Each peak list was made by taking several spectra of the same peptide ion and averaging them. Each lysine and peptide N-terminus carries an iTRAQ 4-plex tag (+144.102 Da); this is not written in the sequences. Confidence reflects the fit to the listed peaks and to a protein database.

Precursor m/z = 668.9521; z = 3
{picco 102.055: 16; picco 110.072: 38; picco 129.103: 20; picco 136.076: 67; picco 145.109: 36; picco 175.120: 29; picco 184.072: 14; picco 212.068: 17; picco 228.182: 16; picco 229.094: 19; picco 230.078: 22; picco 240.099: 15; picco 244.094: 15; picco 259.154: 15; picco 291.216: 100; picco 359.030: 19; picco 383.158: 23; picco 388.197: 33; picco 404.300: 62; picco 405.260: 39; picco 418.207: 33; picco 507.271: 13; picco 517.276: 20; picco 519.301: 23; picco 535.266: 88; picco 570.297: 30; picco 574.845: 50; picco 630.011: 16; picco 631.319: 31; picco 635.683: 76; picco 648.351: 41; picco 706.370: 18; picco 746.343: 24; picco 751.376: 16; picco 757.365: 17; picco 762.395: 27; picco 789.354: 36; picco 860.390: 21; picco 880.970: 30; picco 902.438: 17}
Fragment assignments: {"y1": 175.120, "y3": 418.207, "y4": 517.276, "y5": 631.319, "y6": 746.343, "y7": 860.390, "b1": 259.154, "b2": 388.197, "b3": 535.266, "b4": 648.351, "b5": 762.395, "a3": 507.271, "immonium E": 102.055, "cleaved tag": 145.109}
Candidate peptides:
1. NEFINSS[+79.9663]ENDNVNER (prob. 0.50)
2. NEFINS[+79.9663]SENDNVNER (prob. 0.45)

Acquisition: Sample from Plasmodium falciparum. Fragmented using HCD.